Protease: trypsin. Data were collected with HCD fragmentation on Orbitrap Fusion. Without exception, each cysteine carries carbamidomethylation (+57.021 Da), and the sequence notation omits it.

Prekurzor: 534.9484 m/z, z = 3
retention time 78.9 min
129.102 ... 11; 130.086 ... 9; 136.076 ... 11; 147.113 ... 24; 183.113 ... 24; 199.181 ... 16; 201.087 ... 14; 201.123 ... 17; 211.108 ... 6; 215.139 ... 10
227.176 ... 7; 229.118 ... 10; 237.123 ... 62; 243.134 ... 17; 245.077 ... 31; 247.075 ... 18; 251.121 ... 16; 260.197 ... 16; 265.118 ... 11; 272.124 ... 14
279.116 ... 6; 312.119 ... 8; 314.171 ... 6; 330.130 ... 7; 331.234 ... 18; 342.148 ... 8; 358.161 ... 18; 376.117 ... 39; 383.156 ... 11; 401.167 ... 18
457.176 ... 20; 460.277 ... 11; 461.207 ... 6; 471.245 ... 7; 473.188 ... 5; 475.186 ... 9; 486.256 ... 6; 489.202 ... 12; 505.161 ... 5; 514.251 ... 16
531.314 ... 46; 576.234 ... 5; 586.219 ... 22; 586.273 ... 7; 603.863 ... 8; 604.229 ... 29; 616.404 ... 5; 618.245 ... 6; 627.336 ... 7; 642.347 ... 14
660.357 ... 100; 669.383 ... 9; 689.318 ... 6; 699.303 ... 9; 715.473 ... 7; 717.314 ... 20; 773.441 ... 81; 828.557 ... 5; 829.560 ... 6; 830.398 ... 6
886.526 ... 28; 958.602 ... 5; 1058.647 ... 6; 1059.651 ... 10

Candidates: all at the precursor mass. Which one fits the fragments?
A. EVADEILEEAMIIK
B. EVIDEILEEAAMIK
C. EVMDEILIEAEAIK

C, that is, EVMDEILIEAEAIK.

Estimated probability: 99%
Annotated peaks:
ion	m/z
y1-H2O	129.10
y1-NH3	130.09
y1	147.11
internal-IL-CO	199.18
internal-EA	201.09
a2	201.12
b2-H2O	211.11
internal-EI-CO	215.14
internal-IL	227.18
b2	229.12
internal-EI	243.13
internal-DE	245.08
internal-MD	247.08
y2	260.20
internal-AEA	272.12
internal-EAE-H2O	312.12
internal-IEA	314.17
internal-EAE	330.13
y3	331.23
b3-H2O	342.15
internal-DEI	358.16
internal-MDE	376.12
internal-EAEA	401.17
b4-H2O	457.18
y4	460.28
internal-DEIL	471.25
b4	475.19
internal-MDEI	489.20
y5	531.31
a5	576.23
b5-H2O	586.22
b5	604.23
y6-H2O	642.35
y6	660.36
a6	689.32
b6-H2O	699.30
b6	717.31
y7	773.44
b7	830.40
y8	886.53
Probable co-eluting peptide: TYMFTELVDKLIK [z=3] - b2 265.12, y5 616.40, y6 715.47, y7 828.56, y9 1058.65